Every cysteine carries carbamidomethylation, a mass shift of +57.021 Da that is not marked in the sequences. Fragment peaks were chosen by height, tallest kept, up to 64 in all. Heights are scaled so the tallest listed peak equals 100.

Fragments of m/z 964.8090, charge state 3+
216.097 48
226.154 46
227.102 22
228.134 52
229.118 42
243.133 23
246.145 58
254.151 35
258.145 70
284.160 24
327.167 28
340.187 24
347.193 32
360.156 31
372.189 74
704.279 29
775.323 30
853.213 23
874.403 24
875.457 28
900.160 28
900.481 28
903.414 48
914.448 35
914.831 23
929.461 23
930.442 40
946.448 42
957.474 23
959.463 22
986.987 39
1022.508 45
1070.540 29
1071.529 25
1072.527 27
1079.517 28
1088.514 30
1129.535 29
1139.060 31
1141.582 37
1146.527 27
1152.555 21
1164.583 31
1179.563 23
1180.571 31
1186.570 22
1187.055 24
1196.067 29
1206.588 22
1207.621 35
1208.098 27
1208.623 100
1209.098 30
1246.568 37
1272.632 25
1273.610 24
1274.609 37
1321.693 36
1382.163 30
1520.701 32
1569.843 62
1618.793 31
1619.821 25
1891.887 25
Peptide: SGINPFDSQEAKPYKNDPEILAMTNL
Estimated probability: 90%
Modifications: none; Precursor mass error: +1.4 ppm; Share of listed intensity explained: 28%; Backbone bonds with an ion: 8 of 25; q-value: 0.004; Source protein: COP9 signalosome complex subunit 2 (COPS2, P61201); Species: Homo sapiens; Specificity: one end was not made by the enzyme; Order taken from the database: S1-I3, P5-F6, D7-K12, P13-D17, P18-A22, N25-L26
Ions assigned:
246.145 → y2
347.193 → y3
1139.060 → y20(2+)
258.145 → b3
372.189 → b4
1274.609 → b12
1891.887 → b17
946.448 → b17(2+)
1208.098 → b22(2+)
1273.610 → b23(2+)
228.134 → y2-H2O
229.118 → y2-NH3
900.481 → y16-H2O(2+)
340.187 → int PEI
360.156 → int PFD

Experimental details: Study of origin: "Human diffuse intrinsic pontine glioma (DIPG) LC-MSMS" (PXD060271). organism=Homo sapiens. Whole cell lysates pulled down with anti-Flag affinity gel; eluates run on SDS-PAGE, Coomassie-stained, all bands excised and in-gel digested; LC-MS/MS on Q Exactive HF; proteins searched against human UniProt at 1% FDR. Proteins were subjected to digestion with trypsin. The spectra come from Q Exactive HF, and fragmentation was by HCD.